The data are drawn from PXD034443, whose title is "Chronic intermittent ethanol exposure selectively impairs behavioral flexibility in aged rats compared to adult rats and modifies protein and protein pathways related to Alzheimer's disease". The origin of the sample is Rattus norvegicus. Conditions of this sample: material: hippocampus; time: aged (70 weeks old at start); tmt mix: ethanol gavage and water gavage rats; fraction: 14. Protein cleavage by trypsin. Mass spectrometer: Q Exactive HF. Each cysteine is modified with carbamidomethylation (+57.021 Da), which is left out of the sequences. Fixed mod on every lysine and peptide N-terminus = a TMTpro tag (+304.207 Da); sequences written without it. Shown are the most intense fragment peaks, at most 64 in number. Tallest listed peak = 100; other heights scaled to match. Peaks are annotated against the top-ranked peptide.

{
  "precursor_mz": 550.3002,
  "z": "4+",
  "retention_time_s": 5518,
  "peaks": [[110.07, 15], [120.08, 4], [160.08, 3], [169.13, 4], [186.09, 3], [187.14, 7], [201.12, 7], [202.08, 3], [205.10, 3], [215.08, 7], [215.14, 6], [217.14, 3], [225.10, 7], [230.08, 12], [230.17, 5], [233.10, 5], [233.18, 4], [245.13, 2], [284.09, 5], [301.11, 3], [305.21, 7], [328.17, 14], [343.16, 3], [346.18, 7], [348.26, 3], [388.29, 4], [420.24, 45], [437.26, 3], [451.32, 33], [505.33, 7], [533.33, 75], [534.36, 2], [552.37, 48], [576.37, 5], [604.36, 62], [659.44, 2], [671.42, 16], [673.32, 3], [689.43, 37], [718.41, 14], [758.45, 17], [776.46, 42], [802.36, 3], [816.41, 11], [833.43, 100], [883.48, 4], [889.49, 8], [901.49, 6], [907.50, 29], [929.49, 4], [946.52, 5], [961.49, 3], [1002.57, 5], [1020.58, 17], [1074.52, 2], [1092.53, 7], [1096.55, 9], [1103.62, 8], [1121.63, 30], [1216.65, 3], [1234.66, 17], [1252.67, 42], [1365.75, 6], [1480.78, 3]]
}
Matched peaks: 451.32 [y1 +K], 552.37 [y2 +T], 689.43 [y3 +H], 776.46 [y4 +S], 907.50 [y5 +M], 1020.58 [y6 +L], 1121.63 [y7 +T], 1252.67 [y8 +M], 1365.75 [y9 +I], 1480.78 [y10 +D], 420.24 [b1 +D], 533.33 [b2 +L], 604.36 [b3 +A], 718.41 [b4 +N], 833.43 [b5 +D], 946.52 [b6 +I], 534.36 [y2-H2O], 671.42 [y3-H2O], 758.45 [y4-H2O], 889.49 [y5-H2O], 1002.57 [y6-H2O], 1103.62 [y7-H2O], 1234.66 [y8-H2O], 816.41 [b5-NH3], 929.49 [b6-NH3], 505.33 [a2], 576.37 [a3], 186.09 [internal-AN], 187.14 [internal-TL-CO], 202.08 [internal-ND-CO], 205.10 [internal-MT-CO], 215.08 [internal-MT-H2O], 215.14 [internal-TL], 217.14 [internal-IM-CO], 225.10 [internal-SH], 230.08 [internal-ND], 233.10 [internal-MT], 245.13 [internal-IM], 301.11 [internal-AND], 328.17 [internal-IMT-H2O], 343.16 [internal-NDI], 346.18 [internal-IMT], 110.07 [imm H], 305.21 [cleaved tag]
Top candidate: DLANDIMTLMSHTK
Match probability: 99%
Modified residues: only the fixed ones; Backbone bonds with an ion: 13 of 13; Protein's organism: Rattus norvegicus; Neutral mass: 2197.172 Da